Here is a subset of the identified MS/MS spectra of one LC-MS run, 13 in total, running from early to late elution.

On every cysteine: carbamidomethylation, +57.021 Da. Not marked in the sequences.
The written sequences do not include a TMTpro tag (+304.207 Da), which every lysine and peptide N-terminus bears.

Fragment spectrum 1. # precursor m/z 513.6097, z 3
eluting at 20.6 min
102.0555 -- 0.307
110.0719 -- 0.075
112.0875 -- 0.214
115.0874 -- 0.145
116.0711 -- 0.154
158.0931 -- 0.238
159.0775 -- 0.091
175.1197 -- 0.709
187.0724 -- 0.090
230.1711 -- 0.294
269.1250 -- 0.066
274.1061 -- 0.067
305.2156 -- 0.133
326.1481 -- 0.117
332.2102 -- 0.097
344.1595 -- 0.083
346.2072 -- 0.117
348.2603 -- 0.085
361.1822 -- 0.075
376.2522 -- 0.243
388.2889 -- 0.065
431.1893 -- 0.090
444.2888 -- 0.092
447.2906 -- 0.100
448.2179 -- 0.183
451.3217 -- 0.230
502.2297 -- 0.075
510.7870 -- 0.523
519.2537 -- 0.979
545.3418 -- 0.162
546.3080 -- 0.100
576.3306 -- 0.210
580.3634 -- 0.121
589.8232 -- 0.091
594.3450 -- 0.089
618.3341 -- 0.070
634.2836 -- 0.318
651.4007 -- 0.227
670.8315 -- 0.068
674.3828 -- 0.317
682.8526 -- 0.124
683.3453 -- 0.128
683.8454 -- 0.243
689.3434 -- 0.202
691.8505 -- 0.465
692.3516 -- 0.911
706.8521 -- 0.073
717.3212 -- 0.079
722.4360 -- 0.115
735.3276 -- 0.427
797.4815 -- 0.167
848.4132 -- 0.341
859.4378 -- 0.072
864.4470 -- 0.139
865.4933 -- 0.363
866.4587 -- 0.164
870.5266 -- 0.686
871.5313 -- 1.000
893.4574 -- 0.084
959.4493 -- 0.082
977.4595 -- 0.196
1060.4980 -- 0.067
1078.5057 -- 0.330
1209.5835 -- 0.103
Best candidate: RTELTDASGER (prob. 99%)
Assigned peaks: y5 = 519.2537; y1 = 175.1197; b6++ = 510.7870; y7 = 735.3276; y8 = 848.4132; y10 = 1078.5057; y6 = 634.2836; b3-NH3 = 674.3828; E immonium = 102.0555; y1-NH3 = 158.0931; R-NH3 immonium = 112.0875; y9 = 977.4595; y4 = 448.2179; b2-NH3 = 545.3418; tag ion = 305.2156; b10++ = 682.8526; b3++ = 346.2072; b7++ = 546.3080; AS internal = 159.0775; b8++ = 589.8232; DA internal = 187.0724; y4-NH3 = 431.1893; y3-NH3 = 344.1595; y9-H2O = 959.4493; y7-H2O = 717.3212; y3 = 361.1822; y5-NH3 = 502.2297; b9++ = 618.3341; y10-H2O = 1060.4980; DAS internal = 274.1061

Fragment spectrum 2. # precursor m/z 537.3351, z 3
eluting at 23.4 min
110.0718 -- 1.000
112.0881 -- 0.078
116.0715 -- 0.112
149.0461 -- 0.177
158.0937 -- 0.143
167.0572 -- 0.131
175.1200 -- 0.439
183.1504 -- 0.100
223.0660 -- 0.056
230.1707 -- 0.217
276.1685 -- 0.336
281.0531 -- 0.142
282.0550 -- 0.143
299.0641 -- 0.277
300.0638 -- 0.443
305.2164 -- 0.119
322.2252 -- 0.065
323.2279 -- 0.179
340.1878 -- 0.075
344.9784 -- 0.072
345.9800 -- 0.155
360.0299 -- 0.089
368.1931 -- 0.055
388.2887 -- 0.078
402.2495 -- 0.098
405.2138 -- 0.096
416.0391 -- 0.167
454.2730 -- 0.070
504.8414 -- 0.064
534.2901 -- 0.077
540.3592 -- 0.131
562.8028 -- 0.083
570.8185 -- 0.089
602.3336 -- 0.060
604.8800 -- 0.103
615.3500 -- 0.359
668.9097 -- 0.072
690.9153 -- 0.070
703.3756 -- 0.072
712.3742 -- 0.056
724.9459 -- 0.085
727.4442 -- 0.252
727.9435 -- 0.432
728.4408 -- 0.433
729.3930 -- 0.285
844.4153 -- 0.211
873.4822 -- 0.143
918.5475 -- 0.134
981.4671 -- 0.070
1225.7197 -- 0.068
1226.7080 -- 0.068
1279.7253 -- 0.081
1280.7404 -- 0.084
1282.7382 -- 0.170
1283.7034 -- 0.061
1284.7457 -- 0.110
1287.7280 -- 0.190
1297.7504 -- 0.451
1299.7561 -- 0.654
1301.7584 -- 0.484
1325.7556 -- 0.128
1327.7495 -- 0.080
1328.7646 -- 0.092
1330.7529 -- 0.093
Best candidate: KGLTAEQVR (prob. 90%)
Assigned peaks: y1 = 175.1200; y1-NH3 = 158.0937; y8 = 873.4822; b5++ = 540.3592; tag ion = 305.2164; b6++ = 604.8800; y3 = 402.2495; R-NH3 immonium = 112.0881; y6 = 703.3756; b7++ = 668.9097; b4++ = 504.8414; y5 = 602.3336

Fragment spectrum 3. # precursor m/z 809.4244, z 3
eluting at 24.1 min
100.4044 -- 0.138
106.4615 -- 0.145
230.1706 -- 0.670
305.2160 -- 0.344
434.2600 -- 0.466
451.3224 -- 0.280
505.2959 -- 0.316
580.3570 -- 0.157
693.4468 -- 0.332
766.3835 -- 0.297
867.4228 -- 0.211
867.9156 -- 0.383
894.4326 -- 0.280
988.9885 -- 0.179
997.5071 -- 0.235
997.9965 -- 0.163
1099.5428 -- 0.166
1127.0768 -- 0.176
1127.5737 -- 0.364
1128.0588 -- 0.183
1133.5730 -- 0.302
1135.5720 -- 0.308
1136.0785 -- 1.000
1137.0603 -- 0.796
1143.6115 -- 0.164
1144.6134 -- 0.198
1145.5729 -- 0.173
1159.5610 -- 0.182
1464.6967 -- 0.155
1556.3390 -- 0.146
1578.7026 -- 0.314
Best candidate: EATCQPSGTRPEDIEK (prob. 90%)
Assigned peaks: b1 = 434.2600; tag ion = 305.2160; y3 = 693.4468; b2 = 505.2959; b4 = 766.3835; y1 = 451.3224; b5 = 894.4326; b13++ = 867.4228; y2 = 580.3570

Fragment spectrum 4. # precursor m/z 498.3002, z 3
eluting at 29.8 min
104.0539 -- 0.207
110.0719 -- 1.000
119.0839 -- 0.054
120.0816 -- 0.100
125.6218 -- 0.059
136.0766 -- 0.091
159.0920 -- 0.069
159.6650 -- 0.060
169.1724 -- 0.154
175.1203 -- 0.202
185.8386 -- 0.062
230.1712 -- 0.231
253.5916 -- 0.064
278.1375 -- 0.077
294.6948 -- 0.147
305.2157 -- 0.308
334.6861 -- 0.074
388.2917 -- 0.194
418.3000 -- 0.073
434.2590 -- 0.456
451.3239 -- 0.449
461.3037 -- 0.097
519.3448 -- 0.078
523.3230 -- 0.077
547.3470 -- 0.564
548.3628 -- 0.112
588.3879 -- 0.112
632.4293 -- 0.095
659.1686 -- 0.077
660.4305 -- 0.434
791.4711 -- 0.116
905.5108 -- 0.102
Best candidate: ELLMNHK (prob. 98%)
Assigned peaks: H immonium = 110.0719; b2 = 547.3470; b1 = 434.2590; y1 = 451.3239; b3 = 660.4305; tag ion = 305.2157; M immonium = 104.0539; y2++ = 294.6948; b4 = 791.4711; y2 = 588.3879; b5 = 905.5108; a3 = 632.4293; a2 = 519.3448

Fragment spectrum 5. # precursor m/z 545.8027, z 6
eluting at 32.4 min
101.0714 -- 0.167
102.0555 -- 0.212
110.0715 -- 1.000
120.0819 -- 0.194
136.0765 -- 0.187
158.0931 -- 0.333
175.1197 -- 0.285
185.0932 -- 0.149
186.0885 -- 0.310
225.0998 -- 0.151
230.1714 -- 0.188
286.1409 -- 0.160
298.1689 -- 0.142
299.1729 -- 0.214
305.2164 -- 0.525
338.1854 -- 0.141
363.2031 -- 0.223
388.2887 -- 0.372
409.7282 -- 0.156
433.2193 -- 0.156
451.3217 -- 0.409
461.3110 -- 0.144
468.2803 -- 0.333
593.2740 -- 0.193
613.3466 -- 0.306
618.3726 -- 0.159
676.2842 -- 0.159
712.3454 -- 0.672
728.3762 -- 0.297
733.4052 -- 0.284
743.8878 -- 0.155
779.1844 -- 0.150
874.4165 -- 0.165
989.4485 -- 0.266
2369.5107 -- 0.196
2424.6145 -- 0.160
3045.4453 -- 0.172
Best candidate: YEDIKSKEEQELHDIHSTR (prob. 90%)
Assigned peaks: H immonium = 110.0715; b3 = 712.3454; tag ion = 305.2164; b1 = 468.2803; y1-NH3 = 158.0931; y5 = 613.3466; y6 = 728.3762; y1 = 175.1197; y3 = 363.2031; E immonium = 102.0555; Y immonium = 136.0765; Q immonium = 101.0714; y7++ = 433.2193; HS internal = 225.0998; y5-H2O++ = 298.1689; IHS internal = 338.1854

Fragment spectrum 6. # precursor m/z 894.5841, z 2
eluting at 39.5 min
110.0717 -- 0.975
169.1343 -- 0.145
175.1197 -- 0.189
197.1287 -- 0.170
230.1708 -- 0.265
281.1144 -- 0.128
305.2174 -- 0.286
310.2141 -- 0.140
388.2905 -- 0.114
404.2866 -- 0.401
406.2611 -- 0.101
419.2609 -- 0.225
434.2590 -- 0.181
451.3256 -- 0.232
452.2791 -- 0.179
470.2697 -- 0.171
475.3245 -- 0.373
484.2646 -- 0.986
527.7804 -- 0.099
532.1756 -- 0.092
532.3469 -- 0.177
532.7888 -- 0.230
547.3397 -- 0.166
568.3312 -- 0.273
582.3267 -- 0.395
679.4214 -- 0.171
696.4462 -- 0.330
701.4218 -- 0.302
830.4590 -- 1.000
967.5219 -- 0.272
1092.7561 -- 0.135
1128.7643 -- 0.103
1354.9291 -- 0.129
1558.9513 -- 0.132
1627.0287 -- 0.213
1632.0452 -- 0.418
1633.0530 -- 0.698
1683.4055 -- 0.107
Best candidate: ELIKPPTILR (prob. 90%)
Assigned peaks: y6 = 696.4462; tag ion = 305.2174; y1 = 175.1197; b1 = 434.2590; y6-NH3 = 679.4214; b2 = 547.3397; b4 = 1092.7561; y9 = 1354.9291; y7 = 1128.7643; a1 = 406.2611

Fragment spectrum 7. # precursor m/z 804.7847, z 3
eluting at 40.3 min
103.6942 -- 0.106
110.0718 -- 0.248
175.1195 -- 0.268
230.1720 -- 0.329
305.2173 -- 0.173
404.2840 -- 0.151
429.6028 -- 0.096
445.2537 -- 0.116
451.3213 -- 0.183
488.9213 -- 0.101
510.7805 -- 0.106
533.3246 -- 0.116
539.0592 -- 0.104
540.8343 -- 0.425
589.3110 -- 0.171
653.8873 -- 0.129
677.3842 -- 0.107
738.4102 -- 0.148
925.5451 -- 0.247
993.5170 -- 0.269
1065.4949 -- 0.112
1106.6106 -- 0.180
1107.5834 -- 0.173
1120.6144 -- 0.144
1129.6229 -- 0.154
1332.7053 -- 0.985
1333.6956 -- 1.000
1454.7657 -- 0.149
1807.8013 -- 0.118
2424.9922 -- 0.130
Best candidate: VEKDPELGFSISGGVGGR (prob. 90%)
Assigned peaks: y14 = 1332.7053; b4++ = 540.8343; y11 = 993.5170; y1 = 175.1195; y12 = 1106.6106; tag ion = 305.2173; y7 = 589.3110; b1 = 404.2840; b6++ = 653.8873; y5 = 445.2537; b2 = 533.3246; EKD internal = 677.3842

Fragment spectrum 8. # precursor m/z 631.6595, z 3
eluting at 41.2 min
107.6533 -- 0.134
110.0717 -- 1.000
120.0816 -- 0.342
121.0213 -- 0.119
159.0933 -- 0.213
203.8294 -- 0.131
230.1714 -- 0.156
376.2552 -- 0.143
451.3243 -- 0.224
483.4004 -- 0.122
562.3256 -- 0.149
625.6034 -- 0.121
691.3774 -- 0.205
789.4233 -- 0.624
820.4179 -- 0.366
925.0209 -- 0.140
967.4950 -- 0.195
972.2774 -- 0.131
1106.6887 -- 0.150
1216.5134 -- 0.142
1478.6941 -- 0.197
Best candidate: AWEEFHGLVNSSGR (prob. 90%)
Assigned peaks: H immonium = 110.0717; y8 = 789.4233; b4 = 820.4179; F immonium = 120.0816; W immonium = 159.0933; b3 = 691.3774; b5 = 967.4950; b2 = 562.3256; b1 = 376.2552

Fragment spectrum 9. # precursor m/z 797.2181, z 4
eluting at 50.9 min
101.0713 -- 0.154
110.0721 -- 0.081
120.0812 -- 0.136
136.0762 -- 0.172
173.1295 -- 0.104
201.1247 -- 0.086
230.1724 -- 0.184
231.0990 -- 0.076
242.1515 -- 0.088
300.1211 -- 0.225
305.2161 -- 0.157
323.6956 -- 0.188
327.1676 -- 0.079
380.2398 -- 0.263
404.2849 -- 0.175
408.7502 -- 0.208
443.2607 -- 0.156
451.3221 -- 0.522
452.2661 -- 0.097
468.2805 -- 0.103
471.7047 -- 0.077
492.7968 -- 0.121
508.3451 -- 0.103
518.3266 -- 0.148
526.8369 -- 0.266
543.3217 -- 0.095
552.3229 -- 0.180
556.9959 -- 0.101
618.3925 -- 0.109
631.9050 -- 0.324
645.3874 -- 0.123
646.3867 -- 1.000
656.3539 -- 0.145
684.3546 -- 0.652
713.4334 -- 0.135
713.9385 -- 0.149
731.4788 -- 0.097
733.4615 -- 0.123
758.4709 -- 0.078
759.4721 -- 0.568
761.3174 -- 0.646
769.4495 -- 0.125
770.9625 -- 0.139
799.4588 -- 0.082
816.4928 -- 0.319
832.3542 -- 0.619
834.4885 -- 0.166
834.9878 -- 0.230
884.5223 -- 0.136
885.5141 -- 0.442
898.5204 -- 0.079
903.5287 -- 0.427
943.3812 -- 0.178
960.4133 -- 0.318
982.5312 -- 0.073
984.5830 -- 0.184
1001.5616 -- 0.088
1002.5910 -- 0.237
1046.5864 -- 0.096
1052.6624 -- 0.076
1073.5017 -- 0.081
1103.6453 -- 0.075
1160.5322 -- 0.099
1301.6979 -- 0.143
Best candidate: KSLDPLYNQVLLFPESPQGK (prob. 90%)
Assigned peaks: y1 = 451.3221; b6++ = 631.9050; b4++ = 526.8369; b9++ isotope = 834.9878; Y immonium = 136.0762; b9++ = 834.4885; tag ion = 305.2161; Q immonium = 101.0713; b7++ isotope = 713.9385; b4-NH3++ = 518.3266; F immonium = 120.0812; b7++ = 713.4334; y4 = 733.4615; y3-H2O = 618.3925; y2 = 508.3451; y7 = 1046.5864; b4 = 1052.6624

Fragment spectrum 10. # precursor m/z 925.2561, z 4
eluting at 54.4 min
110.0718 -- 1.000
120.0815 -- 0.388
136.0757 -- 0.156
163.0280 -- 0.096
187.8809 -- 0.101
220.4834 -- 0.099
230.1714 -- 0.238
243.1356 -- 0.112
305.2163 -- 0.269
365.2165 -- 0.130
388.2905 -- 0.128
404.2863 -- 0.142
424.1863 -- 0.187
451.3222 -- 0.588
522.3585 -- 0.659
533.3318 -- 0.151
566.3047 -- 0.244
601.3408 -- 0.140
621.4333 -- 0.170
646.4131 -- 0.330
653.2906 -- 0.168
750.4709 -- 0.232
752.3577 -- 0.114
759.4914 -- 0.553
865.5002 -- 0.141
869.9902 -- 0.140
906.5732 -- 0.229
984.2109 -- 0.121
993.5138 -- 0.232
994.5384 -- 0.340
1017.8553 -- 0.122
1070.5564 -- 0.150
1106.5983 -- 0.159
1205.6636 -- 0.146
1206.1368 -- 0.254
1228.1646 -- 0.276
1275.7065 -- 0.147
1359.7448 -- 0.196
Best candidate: VELLFLEGATGFRPSGCITTIHEDEVAK (prob. 90%)
Assigned peaks: H immonium = 110.0718; y2 = 522.3585; y1 = 451.3222; b4 = 759.4914; F immonium = 120.0815; y6 = 994.5384; b3 = 646.4131; tag ion = 305.2163; y7++ = 566.3047; y4 = 750.4709; b5 = 906.5732; y3 = 621.4333; b2 = 533.3318; b21-NH3++ = 1275.7065; b1 = 404.2863; y5 = 865.5002; EL internal = 243.1356

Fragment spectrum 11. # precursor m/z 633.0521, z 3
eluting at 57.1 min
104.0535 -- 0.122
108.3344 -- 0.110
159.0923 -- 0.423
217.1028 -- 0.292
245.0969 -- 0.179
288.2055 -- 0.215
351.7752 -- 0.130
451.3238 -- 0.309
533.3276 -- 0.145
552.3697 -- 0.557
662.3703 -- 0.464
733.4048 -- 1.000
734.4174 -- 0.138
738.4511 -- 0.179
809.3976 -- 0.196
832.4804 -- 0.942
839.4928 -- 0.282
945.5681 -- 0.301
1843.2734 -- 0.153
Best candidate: IDEAVLITWTK (prob. 99%)
Assigned peaks: b4 = 733.4048; b5 = 832.4804; y2 = 552.3697; b3 = 662.3703; W immonium = 159.0923; y1 = 451.3238; b6 = 945.5681; y4 = 839.4928; y3 = 738.4511; b2 = 533.3276

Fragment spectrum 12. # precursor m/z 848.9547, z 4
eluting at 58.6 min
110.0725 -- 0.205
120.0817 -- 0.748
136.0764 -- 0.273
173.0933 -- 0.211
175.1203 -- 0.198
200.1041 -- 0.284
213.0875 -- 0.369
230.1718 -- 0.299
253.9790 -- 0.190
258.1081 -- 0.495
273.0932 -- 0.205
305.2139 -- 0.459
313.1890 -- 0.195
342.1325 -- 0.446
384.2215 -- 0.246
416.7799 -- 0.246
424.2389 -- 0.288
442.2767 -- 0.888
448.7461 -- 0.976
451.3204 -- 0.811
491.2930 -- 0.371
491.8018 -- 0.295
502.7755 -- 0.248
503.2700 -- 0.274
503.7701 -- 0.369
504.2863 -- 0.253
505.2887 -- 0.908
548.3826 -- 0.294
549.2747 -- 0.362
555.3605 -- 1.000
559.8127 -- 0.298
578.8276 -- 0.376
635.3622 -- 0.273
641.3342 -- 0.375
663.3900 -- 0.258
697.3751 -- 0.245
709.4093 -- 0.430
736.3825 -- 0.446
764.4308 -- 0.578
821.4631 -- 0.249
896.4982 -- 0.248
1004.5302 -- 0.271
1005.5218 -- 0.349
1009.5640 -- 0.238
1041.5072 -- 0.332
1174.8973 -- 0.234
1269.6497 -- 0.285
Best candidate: HIPDEIFLLTAEQIAQEVSEQHLSQGR (prob. 90%)
Assigned peaks: b2 = 555.3605; b5++ = 448.7461; b6++ = 505.2887; b1 = 442.2767; F immonium = 120.0817; tag ion = 305.2139; PDE internal = 342.1325; b7++ = 578.8276; y9 = 1041.5072; y11 = 1269.6497; b8++ = 635.3622; b5 = 896.4982; b4++ = 384.2215; y6 = 697.3751; b6 = 1009.5640; H immonium = 110.0725; y1 = 175.1203; QIA internal = 313.1890

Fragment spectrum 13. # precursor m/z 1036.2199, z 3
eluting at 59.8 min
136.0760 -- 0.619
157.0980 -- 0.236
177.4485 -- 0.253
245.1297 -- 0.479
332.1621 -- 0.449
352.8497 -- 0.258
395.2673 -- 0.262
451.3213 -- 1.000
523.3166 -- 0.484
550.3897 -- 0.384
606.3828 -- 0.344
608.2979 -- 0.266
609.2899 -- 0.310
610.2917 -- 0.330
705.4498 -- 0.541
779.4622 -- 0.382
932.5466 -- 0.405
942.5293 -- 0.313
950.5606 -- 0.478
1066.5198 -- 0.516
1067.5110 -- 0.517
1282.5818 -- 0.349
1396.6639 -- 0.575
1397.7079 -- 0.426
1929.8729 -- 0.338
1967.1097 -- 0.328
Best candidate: LSTVSGTLESYSLPFMFYNDVK (prob. 90%)
Assigned peaks: y1 = 451.3213; Y immonium = 136.0760; b4 = 705.4498; PF internal = 245.1297; b7 = 950.5606; b7-H2O = 932.5466; y2 = 550.3897; y4 = 779.4622; b3 = 606.3828; y5 = 942.5293

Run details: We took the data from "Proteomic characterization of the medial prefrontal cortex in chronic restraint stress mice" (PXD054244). The biological material was derived from Mus musculus. Experimental condition: material: medial prefrontal cortex. Enzyme: trypsin. Recorded on Orbitrap Fusion Lumos.